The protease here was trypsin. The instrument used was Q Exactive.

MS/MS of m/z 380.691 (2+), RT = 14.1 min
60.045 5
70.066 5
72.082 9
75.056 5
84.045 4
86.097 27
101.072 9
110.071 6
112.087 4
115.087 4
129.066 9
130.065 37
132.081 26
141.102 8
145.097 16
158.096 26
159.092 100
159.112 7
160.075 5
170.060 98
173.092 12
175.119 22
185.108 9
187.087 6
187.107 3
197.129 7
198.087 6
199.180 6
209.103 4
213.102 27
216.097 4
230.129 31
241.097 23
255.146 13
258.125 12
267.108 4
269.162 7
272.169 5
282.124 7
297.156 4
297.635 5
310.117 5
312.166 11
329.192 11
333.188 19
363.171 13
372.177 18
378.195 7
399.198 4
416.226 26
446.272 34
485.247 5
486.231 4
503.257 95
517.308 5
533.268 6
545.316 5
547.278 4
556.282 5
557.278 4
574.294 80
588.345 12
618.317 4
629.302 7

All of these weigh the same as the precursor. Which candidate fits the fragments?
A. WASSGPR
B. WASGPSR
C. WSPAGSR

WASSGPR (A). The matched b and y ions number 7 for A, 5 for B and 2 for C.

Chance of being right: 0.99
Labelled peaks:
S immonium: 60.045
P immonium: 70.066
R-NH3 immonium: 112.087
W immonium: 159.092
y1+: 175.119
a2+: 230.129
y2-NH3+: 255.146
b2+: 258.125
y2+: 272.169
y3-NH3+: 312.166
y3+: 329.192
precursor-NH3++: 372.177
y4-NH3+: 399.198
y4+: 416.226
y5-H2O+: 485.247
y5-NH3+: 486.231
y5+: 503.257
y6-H2O+: 556.282
y6+: 574.294